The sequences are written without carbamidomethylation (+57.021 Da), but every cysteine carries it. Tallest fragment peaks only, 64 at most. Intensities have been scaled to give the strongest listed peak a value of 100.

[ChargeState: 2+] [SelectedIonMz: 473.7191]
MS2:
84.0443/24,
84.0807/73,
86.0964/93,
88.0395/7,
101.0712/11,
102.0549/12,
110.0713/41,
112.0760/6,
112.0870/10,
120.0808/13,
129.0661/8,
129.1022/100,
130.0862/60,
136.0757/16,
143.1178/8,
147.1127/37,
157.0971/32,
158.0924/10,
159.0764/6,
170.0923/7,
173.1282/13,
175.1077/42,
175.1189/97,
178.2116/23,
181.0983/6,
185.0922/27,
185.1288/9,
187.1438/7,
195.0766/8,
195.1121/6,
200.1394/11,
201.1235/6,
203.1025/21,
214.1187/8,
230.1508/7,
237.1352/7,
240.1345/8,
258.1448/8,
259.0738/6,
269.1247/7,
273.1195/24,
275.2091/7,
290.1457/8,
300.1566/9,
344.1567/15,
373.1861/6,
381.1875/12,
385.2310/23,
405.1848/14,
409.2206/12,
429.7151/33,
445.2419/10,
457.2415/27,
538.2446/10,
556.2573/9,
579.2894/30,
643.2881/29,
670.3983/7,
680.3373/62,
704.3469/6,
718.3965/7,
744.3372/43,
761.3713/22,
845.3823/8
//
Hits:
1. TTTSM[+15.9949]SFR, probability 0.99
Modified residues: oxidation on M5
Calculated monoisotopic mass: 945.4226 Da
Error: +1.1 ppm
Intensity explained: 32%
Precursor neutral mass: 945.424 Da
Residues whose order the peaks leave open: S6-F7
Matched peaks: imm. R-NH3 = 112.0870, imm. F = 120.0808, y1-NH3 = 158.0924, a2 = 175.1077, y1 = 175.1189, b2-H2O = 185.0922, b2 = 203.1025, y3 = 409.2206, y4-H2O = 538.2446, y4 = 556.2573, y5-CH4SO = 579.2894, y5 = 643.2881, y6-CH4SO = 680.3373, y6 = 744.3372, y7 = 845.3823

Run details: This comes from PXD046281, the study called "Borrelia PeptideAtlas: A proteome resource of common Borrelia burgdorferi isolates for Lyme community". The sample under study is from Borreliella burgdorferi. Sample details: run type: fraction series; strain: B31-5A4; extract: total proteome, high pH reversed-phase fractionation; fraction: fraction 1.